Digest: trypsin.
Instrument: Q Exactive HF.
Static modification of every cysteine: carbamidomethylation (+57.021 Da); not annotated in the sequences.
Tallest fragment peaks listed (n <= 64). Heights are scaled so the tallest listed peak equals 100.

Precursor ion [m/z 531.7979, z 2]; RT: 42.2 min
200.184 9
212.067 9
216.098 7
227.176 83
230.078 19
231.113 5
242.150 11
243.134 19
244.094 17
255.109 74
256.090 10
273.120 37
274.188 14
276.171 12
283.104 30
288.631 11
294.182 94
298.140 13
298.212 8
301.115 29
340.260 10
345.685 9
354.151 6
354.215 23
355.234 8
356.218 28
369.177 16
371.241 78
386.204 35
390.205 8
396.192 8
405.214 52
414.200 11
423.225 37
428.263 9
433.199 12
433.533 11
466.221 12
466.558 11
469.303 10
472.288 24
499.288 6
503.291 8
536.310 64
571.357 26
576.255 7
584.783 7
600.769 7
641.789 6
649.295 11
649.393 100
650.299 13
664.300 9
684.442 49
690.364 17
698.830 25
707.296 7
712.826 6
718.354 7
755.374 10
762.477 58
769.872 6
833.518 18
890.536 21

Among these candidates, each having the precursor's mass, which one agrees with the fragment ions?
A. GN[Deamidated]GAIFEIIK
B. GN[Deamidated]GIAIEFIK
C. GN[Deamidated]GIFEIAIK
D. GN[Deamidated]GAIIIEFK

(D)

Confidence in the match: high, 99%
Fragment ions: 212.067 [b3-H2O]; 230.078 [b3]; 242.150 [internal GAI]; 244.094 [internal N[Deamidated]GA]; 273.120 [a4]; 276.171 [y2-H2O]; 283.104 [b4-H2O]; 294.182 [y2]; 298.212 [internal AII]; 301.115 [b4]; 340.260 [internal III]; 355.234 [internal GAII]; 356.218 [internal IIE]; 386.204 [a5]; 390.205 [internal IEF]; 396.192 [b5-H2O]; 405.214 [y3-H2O]; 414.200 [b5]; 423.225 [y3]; 469.303 [internal IIIE]; 503.291 [y9++]; 536.310 [y4]; 649.393 [y5]; 762.477 [y6]; 833.518 [y7]; 890.536 [y8]